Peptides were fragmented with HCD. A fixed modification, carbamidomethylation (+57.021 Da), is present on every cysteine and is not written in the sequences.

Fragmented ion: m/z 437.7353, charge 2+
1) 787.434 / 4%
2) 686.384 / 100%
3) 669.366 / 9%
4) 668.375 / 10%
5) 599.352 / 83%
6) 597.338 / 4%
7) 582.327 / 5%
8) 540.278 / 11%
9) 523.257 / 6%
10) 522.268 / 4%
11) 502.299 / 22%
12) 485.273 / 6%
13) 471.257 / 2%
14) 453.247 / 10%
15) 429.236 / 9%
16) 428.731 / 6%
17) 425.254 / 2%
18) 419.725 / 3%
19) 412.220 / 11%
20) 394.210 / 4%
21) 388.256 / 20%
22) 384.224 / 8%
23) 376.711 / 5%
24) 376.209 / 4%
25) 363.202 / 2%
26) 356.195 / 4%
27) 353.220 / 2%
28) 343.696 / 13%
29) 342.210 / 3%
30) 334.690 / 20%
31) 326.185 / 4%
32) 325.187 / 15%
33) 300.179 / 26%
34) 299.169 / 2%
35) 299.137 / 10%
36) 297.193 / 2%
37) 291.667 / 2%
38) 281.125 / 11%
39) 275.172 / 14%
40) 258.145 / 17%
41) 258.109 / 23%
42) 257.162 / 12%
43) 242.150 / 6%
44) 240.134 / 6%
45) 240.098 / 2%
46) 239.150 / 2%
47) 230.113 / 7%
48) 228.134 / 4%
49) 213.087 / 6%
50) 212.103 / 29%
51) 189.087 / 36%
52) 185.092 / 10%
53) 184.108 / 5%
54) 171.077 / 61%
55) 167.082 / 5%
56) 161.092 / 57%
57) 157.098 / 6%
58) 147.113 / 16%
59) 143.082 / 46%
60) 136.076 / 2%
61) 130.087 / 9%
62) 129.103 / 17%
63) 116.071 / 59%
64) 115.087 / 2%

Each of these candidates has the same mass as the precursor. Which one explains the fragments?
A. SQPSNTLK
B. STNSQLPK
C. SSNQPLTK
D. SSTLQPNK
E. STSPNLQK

It is E, STSPNLQK.

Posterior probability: 99%
Peaks accounted for:
147.113 → y1
275.172 → y2
388.256 → y3
502.299 → y4
599.352 → y5
300.179 → y5^2
686.384 → y6
343.696 → y6^2
787.434 → y7
189.087 → b2
129.103 → y1-18
130.087 → y1-17
257.162 → y2-18
258.145 → y2-17
485.273 → y4-17
582.327 → y5-17
291.667 → y5-17^2
668.375 → y6-18
334.690 → y6-18^2
171.077 → b2-18
258.109 → b3-18
161.092 → a2
428.731 → precursor-18^2
157.098 → int SP-28
167.082 → int SP-18
184.108 → int PN-28
185.092 → int SP
212.103 → int PN
228.134 → int NL
242.150 → int LQ
281.125 → int SPN-18
299.137 → int SPN
325.187 → int PNL
356.195 → int NLQ
412.220 → int SPNL
453.247 → int PNLQ